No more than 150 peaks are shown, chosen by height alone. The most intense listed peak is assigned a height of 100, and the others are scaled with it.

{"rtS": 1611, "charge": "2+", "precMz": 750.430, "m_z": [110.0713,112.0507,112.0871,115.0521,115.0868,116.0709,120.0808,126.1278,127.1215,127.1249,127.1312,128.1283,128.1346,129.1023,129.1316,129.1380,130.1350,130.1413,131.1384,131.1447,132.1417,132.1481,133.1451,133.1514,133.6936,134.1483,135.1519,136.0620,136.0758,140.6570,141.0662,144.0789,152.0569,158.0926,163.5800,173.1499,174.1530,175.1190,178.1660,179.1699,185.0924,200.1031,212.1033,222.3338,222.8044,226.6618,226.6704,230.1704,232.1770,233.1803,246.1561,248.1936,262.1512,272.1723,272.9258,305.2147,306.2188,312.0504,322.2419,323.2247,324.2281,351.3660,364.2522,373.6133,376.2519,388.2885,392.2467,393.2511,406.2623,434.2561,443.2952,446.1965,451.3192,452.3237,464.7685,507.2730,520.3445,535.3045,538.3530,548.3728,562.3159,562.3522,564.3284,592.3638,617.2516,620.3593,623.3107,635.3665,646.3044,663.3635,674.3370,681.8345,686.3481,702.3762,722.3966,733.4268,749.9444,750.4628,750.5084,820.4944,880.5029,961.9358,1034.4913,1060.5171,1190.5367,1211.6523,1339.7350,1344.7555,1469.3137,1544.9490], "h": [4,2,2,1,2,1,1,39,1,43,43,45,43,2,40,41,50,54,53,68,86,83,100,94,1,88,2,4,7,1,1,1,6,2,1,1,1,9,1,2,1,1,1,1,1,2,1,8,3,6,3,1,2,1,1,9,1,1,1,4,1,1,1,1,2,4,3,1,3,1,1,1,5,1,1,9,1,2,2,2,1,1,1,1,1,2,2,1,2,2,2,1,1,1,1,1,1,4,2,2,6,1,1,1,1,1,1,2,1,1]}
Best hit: (tmtpro)-SDIPSGTSK(tmtpro)
Confidence: strong, 95%
Modified residues: a TMTpro tag on the N-terminus and a TMTpro tag on K9 | Calculated mass: 1498.8488 Da | Intensity explained: 87% | Backbone bonds with an ion: 5 of 8 | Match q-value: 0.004 | Precursor neutral mass: 1498.845 Da
Annotation: 126.1278 = tag reporter, 127.1215 = tag reporter, 127.1249 = tag reporter, 127.1312 = tag reporter, 128.1283 = tag reporter, 128.1346 = tag reporter, 129.1316 = tag reporter, 129.1380 = tag reporter, 130.1350 = tag reporter, 130.1413 = tag reporter, 131.1384 = tag reporter, 131.1447 = tag reporter, 132.1417 = tag reporter, 132.1481 = tag reporter, 133.1451 = tag reporter, 133.1514 = tag reporter, 134.1483 = tag reporter, 135.1519 = tag reporter, 305.2147 = cleaved tag, 306.2188 = cleaved tag 13C, 364.2522 = a(1), 392.2467 = b(1), 393.2511 = b(1) 13C, 451.3192 = y(1), 452.3237 = y(1) 13C, 507.2730 = b(2), 520.3445 = y(2)-18, 538.3530 = y(2), 592.3638 = a(3), 620.3593 = b(3), 880.5029 = y(6)

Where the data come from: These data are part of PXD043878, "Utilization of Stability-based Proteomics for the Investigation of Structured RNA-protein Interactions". Biological source: Homo sapiens. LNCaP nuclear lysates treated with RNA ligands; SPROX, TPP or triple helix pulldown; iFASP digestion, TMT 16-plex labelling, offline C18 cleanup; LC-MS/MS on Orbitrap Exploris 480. Recorded for this sample: strain: LNCaP; material: nuclear lysate. Protease used: trypsin. The instrument was Orbitrap Exploris 480, and the fragmentation method was HCD.